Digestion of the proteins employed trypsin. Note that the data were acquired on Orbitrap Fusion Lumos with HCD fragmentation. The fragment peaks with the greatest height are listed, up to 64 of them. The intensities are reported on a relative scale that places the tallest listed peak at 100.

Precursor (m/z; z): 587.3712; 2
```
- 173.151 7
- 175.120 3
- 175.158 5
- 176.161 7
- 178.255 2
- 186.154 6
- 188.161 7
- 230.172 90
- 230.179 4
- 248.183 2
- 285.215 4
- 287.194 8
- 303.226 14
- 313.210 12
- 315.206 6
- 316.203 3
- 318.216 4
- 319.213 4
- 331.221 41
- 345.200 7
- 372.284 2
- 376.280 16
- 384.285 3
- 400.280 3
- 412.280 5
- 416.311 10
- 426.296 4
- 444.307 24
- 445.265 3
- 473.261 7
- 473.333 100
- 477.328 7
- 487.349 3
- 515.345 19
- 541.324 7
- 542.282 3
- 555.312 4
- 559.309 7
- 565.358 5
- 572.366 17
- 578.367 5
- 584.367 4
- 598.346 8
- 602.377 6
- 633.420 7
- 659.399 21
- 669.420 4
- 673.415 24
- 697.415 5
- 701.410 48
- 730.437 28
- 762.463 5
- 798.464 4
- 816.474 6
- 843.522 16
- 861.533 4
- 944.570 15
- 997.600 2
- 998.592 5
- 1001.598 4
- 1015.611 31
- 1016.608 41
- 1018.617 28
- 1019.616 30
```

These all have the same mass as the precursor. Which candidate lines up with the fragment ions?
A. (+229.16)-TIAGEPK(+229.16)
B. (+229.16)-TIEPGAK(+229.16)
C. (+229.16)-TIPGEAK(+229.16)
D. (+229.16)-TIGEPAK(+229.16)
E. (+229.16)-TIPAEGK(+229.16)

Choose A, (+229.16)-TIAGEPK(+229.16). Totals of matched b and y ions: 12 for A, 6 for B, 6 for C, 7 for D and 6 for E.

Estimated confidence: 99%
Labelled peaks: y1+ = 376.280, y2+ = 473.333, y3+ = 602.377, y4+ = 659.399, y5+ = 730.437, y6+ = 843.522, b1+ = 331.221, b2+ = 444.307, b3+ = 515.345, b4+ = 572.366, b5+ = 701.410, b6+ = 798.464, y3-H2O+ = 584.367, b2-H2O+ = 426.296, a1+ = 303.226, a2+ = 416.311, a3+ = 487.349, a5+ = 673.415, precursor-H2O++ = 578.367, cleaved tag = 230.172